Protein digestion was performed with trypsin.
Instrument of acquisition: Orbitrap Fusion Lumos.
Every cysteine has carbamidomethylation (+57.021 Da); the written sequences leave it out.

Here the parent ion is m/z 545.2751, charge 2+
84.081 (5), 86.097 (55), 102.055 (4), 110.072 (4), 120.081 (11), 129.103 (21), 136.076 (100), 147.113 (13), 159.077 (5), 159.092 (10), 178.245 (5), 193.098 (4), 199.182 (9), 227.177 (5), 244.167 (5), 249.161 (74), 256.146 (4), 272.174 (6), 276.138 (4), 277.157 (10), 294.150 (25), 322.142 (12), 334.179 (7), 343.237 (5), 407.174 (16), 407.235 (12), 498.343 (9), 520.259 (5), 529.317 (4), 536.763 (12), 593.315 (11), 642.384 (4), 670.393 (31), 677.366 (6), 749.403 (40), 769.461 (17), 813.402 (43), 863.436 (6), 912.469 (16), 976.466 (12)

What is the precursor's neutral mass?
1088.536 Da; that is (m/z − 1.00728) times 2.

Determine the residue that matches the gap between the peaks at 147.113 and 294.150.
Gap: 147.037 | Match: methionine (M) with oxidation | Residue mass: 147.035

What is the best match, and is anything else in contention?
LYGYWIM[Oxidation]K (confidence 99%)

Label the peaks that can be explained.
84.081 is immonium K-17 | 86.097 is immonium L/I | 129.103 is y1-18 | 136.076 is immonium Y | 147.113 is y1 | 159.092 is immonium W | 249.161 is a2 | 276.138 is y2-18 | 277.157 is b2 | 294.150 is y2 | 334.179 is b3 | 343.237 is y3-64 | 407.174 is internal GYW | 407.235 is y3 | 520.259 is internal GYWI | 529.317 is y4-64 | 536.763 is p-17^2+ | 593.315 is y4 | 749.403 is y6-64 | 813.402 is y6 | 912.469 is y7-64 | 976.466 is y7
Probable co-eluting peptide: TGYVGDIIPR/2 at m/z 545.80, with 159.077 is b2 | 272.174 is y2 | 322.142 is b3 | 498.343 is y4 | 670.393 is y6 | 769.461 is y7